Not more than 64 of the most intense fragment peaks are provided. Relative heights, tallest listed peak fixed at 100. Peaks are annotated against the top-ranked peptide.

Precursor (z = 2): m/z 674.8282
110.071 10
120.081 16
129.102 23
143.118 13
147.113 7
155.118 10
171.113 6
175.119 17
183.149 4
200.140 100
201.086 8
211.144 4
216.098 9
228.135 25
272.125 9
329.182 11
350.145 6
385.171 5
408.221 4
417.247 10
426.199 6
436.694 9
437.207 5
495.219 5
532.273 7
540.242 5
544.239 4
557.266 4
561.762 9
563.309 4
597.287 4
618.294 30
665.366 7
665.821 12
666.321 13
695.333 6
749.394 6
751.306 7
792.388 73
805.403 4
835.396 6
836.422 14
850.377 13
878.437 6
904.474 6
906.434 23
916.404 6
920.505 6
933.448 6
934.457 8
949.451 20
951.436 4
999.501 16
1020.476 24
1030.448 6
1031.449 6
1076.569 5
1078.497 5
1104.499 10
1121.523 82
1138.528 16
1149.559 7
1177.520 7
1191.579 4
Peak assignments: [(175.12, "y1 +R"), (417.25, "y3 +LE"), (532.27, "y4 +D"), (695.33, "y5 +Y"), (792.39, "y6 +P"), (906.43, "y7 +N"), (1020.48, "y8 +N"), (1121.52, "y9 +T"), (228.14, "b2 +(cam)-GI"), (329.18, "b3 +T"), (557.27, "b5 +NN"), (1104.50, "y9-NH3"), (426.20, "b4-NH3"), (540.24, "b5-NH3"), (200.14, "a2"), (665.82, "p-H2O(2+)"), (666.32, "p-NH3(2+)"), (216.10, "int TN")]
Candidates: {"(cam)-GITNNPYDLER": 0.55}

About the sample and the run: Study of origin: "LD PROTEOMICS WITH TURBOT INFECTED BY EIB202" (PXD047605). The sample is from Scophthalmus maximus. Sample conditions: material: liver lipid droplets; time: 48 hours post-injection; treatment: PBS injection (control). Proteolysis: trypsin. Data were collected with HCD fragmentation on Q Exactive HF.